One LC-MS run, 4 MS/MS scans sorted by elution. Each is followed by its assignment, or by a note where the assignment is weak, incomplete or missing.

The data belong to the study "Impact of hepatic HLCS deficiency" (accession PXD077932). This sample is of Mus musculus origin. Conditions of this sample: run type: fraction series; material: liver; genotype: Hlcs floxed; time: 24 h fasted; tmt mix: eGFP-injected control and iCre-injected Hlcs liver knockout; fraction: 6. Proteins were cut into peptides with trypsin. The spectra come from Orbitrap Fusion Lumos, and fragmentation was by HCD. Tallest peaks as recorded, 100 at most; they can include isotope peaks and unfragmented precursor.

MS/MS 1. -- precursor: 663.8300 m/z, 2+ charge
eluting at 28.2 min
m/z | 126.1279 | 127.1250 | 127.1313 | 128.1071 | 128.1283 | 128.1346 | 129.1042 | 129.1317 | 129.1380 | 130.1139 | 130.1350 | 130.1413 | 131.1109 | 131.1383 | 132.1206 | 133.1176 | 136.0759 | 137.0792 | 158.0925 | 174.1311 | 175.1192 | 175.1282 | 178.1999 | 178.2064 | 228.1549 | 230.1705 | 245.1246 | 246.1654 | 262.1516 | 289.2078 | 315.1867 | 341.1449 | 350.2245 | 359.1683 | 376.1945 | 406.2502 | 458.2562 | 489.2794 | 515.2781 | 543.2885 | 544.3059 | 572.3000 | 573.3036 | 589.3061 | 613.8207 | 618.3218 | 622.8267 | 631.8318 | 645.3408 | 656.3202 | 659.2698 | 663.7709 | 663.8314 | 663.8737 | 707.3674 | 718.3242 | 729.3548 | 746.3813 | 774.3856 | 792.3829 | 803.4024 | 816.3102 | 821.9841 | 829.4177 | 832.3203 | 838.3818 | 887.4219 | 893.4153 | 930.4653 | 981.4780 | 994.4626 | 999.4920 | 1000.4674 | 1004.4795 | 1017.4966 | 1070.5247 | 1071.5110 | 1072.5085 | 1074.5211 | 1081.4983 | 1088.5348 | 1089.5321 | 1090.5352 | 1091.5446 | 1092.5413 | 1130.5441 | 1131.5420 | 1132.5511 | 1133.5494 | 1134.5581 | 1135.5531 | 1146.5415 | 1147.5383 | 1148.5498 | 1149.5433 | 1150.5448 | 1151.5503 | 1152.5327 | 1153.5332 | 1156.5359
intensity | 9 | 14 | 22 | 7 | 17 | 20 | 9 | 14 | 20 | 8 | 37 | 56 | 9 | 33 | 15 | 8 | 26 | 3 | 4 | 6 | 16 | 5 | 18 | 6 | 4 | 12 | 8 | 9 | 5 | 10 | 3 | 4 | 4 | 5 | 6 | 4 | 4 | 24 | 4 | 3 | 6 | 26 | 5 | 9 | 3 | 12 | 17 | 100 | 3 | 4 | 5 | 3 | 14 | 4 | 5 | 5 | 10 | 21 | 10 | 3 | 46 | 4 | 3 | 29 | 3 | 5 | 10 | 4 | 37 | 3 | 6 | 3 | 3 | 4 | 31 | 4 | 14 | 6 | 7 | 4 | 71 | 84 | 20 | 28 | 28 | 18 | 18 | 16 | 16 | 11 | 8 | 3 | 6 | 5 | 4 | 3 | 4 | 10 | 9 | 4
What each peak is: y1 +R 175.1192, y2 +S 262.1516, y3 +N 376.1945, y4 +L 489.2794, y5 +E 618.3218, y6 +Q 746.3813, b5 838.3818, b8 +LNS 1152.5327, y1-NH3 158.0925, y2-NH3 245.1246, y3-NH3 359.1683, y6-NH3 729.3548, a1 289.2078, p 2+ 663.8314, tag ion 230.1705, reporter ion 126.1279, reporter ion 127.1250, reporter ion 127.1313, reporter ion 128.1283, reporter ion 128.1346, reporter ion 129.1317, reporter ion 129.1380, reporter ion 130.1350, reporter ion 130.1413, reporter ion 131.1383, b8 iso1 1153.5332
Peptide matches:
1. [+229.1629]-STM[+31.9898]QELNSR - 40%

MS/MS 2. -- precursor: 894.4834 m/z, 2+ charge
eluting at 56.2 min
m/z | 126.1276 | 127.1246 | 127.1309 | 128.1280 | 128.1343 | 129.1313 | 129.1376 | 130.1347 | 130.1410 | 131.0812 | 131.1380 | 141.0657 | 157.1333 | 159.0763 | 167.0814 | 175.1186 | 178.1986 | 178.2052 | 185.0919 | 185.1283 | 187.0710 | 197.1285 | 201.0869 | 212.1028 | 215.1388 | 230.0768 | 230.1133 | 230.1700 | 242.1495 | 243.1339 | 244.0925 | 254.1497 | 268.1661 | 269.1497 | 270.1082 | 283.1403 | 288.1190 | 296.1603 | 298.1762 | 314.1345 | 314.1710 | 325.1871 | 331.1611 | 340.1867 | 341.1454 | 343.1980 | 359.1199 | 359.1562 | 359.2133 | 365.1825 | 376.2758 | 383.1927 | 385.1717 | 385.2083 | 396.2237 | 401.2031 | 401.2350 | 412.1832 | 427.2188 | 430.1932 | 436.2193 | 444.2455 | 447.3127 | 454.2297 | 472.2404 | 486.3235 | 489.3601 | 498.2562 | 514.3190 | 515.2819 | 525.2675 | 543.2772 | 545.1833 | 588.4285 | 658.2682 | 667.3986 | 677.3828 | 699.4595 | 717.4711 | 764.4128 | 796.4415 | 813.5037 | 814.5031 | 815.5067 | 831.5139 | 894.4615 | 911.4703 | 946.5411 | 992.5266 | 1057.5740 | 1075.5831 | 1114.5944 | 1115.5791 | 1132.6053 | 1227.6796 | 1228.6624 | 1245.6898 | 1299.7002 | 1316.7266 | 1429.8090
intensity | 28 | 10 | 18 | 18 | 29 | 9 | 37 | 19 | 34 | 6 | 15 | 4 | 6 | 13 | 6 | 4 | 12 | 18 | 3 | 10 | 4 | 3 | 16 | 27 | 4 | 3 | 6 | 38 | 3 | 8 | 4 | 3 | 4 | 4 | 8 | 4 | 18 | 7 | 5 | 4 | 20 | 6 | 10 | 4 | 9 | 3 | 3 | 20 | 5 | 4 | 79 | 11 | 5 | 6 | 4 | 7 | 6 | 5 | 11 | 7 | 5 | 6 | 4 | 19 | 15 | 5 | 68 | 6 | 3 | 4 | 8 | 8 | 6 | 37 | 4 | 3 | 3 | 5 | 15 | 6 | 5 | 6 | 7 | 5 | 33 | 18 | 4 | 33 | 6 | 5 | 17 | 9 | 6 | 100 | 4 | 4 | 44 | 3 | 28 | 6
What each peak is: y1 +K[+229.1629] 376.2758, y2 +A 447.3127, y4 +GY 667.3986, y5 +E 796.4415, y6 +N[+0.9840] 911.4703, b2 +[+229.1629]-GN 401.2350, b3 +I 514.3190, b4 +Y 677.3828, b5 +S 764.4128, b7 +LN[+0.9840] 992.5266, a3 486.3235, tag ion 230.1700, reporter ion 126.1276, reporter ion 127.1246, reporter ion 127.1309, reporter ion 128.1280, reporter ion 128.1343, reporter ion 129.1313, reporter ion 129.1376, reporter ion 130.1347, reporter ion 130.1410, reporter ion 131.1380
Peptide matches:
1. [+229.1629]-GNIYSLN[+0.9840]EGYAK[+229.1629] - 90%

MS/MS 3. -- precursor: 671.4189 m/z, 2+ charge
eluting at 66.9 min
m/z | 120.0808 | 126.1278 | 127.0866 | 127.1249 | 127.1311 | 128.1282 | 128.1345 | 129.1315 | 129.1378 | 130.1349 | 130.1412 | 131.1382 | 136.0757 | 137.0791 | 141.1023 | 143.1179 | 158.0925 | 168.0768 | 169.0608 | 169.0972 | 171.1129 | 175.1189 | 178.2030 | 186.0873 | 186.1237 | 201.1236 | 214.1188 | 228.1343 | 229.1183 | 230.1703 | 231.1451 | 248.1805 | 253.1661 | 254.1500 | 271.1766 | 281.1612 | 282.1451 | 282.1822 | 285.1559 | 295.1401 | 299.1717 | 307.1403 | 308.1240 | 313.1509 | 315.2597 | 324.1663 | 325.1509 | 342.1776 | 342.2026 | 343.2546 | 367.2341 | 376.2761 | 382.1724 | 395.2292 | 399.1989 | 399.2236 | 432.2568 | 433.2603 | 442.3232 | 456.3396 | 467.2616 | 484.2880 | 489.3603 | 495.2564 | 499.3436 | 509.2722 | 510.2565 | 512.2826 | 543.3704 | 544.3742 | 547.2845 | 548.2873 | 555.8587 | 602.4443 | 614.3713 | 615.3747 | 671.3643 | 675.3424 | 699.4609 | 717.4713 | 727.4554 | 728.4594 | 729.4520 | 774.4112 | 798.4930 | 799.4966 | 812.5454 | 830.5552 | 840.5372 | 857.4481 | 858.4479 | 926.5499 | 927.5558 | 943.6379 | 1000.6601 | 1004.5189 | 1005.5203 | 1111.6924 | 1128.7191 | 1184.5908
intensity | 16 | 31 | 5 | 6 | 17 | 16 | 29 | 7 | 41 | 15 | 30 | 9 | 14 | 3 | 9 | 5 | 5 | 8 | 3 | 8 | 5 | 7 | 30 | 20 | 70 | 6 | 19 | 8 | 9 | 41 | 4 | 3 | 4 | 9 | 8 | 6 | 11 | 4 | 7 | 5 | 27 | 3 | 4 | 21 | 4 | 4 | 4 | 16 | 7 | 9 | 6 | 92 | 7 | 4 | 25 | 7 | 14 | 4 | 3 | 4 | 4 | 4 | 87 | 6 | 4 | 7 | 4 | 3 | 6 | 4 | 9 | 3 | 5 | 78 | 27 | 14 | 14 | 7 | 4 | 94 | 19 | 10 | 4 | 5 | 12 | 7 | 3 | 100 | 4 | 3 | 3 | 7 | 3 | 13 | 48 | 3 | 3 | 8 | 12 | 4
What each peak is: y1 +K[+229.1629] 376.2761, y2 +L 489.3603, y3 +I 602.4443, y4 +D 717.4713, y5 +I 830.5552, y6 +I 943.6379, y7 +G 1000.6601, y8 +Q 1128.7191, b2 +NV 214.1188, b3 +Q 342.1776, b4 +G 399.1989, b5 +I 512.2826, y4-H2O 699.4609, y5-H2O 812.5454, y8-NH3 1111.6924, y8-H2O 2+ 555.8587, b3-H2O 324.1663, b3-NH3 325.1509, b4-NH3 382.1724, b5-NH3 495.2564, a2 186.1237, a5 484.2880, int. GI-CO 143.1179, int. QG-CO 158.0925, int. GI 171.1129, int. QG 186.0873, int. ID-CO 201.1236, int. VQ 228.1343, int. ID 229.1183, int. VQG 285.1559, int. QGI 299.1717, int. IID 342.2026, int. GIID 399.2236, tag ion 230.1703, reporter ion 126.1278, reporter ion 127.1249, reporter ion 127.1311, reporter ion 128.1282, reporter ion 128.1345, reporter ion 129.1315, reporter ion 129.1378, reporter ion 130.1349, reporter ion 130.1412, reporter ion 131.1382
Peptide matches:
1. NVQGIIDILK[+229.1629] - 99%

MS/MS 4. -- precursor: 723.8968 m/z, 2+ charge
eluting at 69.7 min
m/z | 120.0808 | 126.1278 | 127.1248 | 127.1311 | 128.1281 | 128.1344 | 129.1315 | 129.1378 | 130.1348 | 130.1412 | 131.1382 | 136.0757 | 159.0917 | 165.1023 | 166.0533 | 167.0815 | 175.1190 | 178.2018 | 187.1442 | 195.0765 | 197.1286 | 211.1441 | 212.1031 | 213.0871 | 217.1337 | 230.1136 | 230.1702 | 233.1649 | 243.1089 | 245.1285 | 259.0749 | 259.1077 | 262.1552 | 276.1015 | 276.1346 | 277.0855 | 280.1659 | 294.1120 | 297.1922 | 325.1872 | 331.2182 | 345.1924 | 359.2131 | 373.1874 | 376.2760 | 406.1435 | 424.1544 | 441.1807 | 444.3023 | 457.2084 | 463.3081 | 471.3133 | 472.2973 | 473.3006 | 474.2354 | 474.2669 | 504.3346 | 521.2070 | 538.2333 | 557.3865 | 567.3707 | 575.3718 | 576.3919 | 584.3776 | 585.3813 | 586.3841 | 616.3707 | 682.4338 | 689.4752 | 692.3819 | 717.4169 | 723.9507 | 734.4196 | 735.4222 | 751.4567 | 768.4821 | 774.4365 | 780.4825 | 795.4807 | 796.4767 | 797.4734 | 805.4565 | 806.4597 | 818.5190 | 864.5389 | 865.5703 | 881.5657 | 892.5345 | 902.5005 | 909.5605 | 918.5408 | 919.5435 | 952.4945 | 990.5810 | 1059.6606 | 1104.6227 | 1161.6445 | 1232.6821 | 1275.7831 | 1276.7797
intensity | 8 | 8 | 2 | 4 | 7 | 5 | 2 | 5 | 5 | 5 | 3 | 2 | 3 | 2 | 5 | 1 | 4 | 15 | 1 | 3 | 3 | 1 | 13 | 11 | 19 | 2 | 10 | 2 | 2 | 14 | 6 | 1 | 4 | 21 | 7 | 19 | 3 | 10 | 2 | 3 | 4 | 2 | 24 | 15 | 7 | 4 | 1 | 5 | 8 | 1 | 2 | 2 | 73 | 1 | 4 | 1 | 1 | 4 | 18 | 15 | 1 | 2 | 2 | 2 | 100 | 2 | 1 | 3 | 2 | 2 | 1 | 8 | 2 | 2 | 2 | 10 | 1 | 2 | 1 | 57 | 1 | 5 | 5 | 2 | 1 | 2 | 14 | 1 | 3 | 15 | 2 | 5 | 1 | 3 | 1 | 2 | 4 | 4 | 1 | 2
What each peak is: y1 +M[+15.9949] 166.0533, y2 +Q 294.1120, y3 +F 441.1807, y4 +P 538.2333, b1 +[+229.1629]-E 359.2131, b2 +L 472.2973, b3 +I 585.3813, b4 +P 682.4338, b5 +N 796.4767, b6 +I 909.5605, y2-CH4SO 230.1136, y2-H2O 276.1015, y2-NH3 277.0855, y3-NH3 424.1544, y4-CH4SO 474.2354, y4-NH3 521.2070, b3-H2O 567.3707, b6-NH3 892.5345, a1 331.2182, a2 444.3023, a3 557.3865, a5 768.4821, a6 881.5657, int. IP 211.1441, int. PN 212.1031, int. PF-CO 217.1337, int. PF 245.1285, int. FQ 276.1346, int. IPN 325.1872, int. PFQ 373.1874, imm. F 120.0808, tag ion 230.1702, reporter ion 126.1278, reporter ion 127.1248, reporter ion 127.1311, reporter ion 128.1281, reporter ion 128.1344, reporter ion 129.1315, reporter ion 129.1378, reporter ion 130.1348, reporter ion 130.1412, reporter ion 131.1382, b2 iso1 473.3006, b3 iso1 586.3841, b5 iso1 797.4734
Peptide matches:
1. [+229.1629]-ELIPNIPFQM[+15.9949] - 99%